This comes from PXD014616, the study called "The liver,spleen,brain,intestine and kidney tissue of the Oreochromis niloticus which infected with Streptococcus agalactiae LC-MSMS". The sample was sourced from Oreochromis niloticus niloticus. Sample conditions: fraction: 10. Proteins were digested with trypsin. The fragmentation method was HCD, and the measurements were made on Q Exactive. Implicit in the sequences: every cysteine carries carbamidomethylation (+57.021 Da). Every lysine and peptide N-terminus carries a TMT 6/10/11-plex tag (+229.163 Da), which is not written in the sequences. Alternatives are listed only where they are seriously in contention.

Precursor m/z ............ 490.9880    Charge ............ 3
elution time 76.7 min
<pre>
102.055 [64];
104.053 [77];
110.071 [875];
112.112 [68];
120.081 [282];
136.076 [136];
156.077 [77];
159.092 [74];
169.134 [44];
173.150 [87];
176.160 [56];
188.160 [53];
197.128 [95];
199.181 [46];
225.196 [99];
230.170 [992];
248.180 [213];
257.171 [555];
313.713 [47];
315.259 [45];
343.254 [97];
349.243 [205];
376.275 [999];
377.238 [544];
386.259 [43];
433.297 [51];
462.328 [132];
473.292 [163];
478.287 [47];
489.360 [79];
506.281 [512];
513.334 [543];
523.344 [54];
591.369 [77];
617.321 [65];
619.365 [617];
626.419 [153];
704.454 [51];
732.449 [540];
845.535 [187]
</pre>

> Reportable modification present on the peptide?
No, none.

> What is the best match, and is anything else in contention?
FELLLLHK
P(correct): 0.99

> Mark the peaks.
102.055: imm E, 110.071: imm H, 120.081: imm F, 230.170: whole tag, 257.171: y_2(2+), 313.713: y_3(2+), 349.243: a_1, 376.275: y_1, 377.238: b_1, 478.287: a_2, 506.281: b_2, 513.334: y_2, 591.369: a_3, 619.365: b_3, 626.419: y_3, 704.454: a_4, 732.449: b_4, 845.535: b_5

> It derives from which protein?
Succinate-semialdehyde dehydrogenase (ALDH5A1, A0A669F4D3), residues 117 to 124 (other genes whose proteins hold it: 1).

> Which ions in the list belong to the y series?
y1, y2 and y3.

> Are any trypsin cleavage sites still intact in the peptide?
Count: 0.